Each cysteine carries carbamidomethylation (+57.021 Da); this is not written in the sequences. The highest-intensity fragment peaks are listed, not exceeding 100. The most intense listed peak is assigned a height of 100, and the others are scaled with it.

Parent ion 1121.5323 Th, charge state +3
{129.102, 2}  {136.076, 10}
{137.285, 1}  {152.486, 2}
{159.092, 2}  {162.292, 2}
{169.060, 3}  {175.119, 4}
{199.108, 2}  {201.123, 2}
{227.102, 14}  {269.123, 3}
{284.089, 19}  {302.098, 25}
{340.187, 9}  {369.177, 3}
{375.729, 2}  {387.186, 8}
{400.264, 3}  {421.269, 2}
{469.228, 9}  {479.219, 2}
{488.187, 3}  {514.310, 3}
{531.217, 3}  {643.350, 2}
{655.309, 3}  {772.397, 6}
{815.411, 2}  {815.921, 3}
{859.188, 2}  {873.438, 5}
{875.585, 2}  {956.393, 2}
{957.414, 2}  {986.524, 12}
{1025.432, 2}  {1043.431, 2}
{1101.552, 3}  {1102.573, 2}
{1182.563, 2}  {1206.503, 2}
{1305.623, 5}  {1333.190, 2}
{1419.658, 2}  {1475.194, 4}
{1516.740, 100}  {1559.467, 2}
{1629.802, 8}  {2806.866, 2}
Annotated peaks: [(175.119, "y1"), (400.264, "y3"), (514.310, "y4"), (643.350, "y5"), (772.397, "y6"), (873.438, "y7"), (986.524, "y8"), (1101.552, "y9"), (1305.623, "y11"), (1419.658, "y12"), (1516.740, "y13"), (1629.802, "y14"), (815.411, "y14++"), (302.098, "b3"), (169.060, "b2-H2O"), (284.089, "b3-H2O"), (199.108, "int PE-CO"), (227.102, "int PE"), (269.123, "int PNG"), (340.187, "int IPE"), (469.228, "int PEIE"), (531.217, "int PNGFD"), (655.309, "int PEIEW"), (136.076, "imm. Y"), (159.092, "imm. W")]
Assignment: EGDIPEIEWWDSYIIPNGFDLTEENPKR
Posterior probability: 90%
PTMs: none; Error: -0.8 ppm; Neutral mass: 3361.575 Da; Residues whose order the peaks leave open: E1-D3, I4-I14, G18-F19, P26-K27

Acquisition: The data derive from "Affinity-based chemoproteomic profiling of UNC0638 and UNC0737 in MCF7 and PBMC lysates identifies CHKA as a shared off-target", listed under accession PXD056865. Species sampled: Homo sapiens. Recorded for this sample: strain: MCF7; material: whole cell lysate; extract: affinity pull-down on immobilised UNC0965 (biotinylated UNC0638). Digested with trypsin. The data come from Q Exactive. Fragments with a clear isotope pattern were recalculated as singly charged ions.